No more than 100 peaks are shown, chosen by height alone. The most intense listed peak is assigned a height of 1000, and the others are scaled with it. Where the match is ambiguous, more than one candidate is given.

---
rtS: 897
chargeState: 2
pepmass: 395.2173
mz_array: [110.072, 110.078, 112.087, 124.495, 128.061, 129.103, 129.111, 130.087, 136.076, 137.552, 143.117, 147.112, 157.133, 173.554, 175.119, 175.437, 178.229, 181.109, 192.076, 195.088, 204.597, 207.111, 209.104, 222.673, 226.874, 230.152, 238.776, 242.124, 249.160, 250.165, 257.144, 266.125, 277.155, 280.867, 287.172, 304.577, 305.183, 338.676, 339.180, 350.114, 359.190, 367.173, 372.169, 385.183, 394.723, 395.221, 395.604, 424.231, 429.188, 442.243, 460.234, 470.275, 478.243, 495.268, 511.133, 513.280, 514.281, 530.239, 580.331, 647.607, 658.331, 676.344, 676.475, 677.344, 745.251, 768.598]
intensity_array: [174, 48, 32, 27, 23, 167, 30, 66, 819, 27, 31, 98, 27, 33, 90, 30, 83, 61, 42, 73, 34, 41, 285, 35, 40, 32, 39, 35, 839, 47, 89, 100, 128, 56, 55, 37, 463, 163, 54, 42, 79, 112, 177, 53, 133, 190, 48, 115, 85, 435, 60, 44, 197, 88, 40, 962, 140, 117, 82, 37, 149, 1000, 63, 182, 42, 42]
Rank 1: LYAHGTK
Conf.: secure
Modified residues: none
Molecular formula: C36H56N10O10
Theoretical neutral mass: 788.4181 Da
Share of listed intensity explained: 77%
Cleavages seen: 5 of 6
Precursor neutral mass: 788.420 Da
Order taken from the database: G5-T6
Labelled peaks: 110.07 -> H immonium | 129.10 -> y1-H2O | 130.09 -> y1-NH3 | 136.08 -> Y immonium | 147.11 -> y1 | 181.11 -> internal-AH-CO | 195.09 -> internal-HG | 209.10 -> internal-AH | 230.15 -> y2-H2O | 249.16 -> a2 | 250.17 -> a2 isotope | 257.14 -> y5 2+ | 266.13 -> internal-AHG | 277.16 -> b2 | 287.17 -> y3-H2O | 305.18 -> y3 | 338.68 -> y6 2+ | 339.18 -> y6 2+ isotope | 367.17 -> internal-AHGT | 372.17 -> internal-YAH | 424.23 -> y4-H2O | 429.19 -> internal-YAHG | 442.24 -> y4 | 495.27 -> y5-H2O | 513.28 -> y5 | 514.28 -> y5 isotope | 658.33 -> y6-H2O | 676.34 -> y6 | 677.34 -> y6 isotope

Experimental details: Peptides were generated by digestion with trypsin. Run on Orbitrap Fusion Lumos, fragmented with HCD.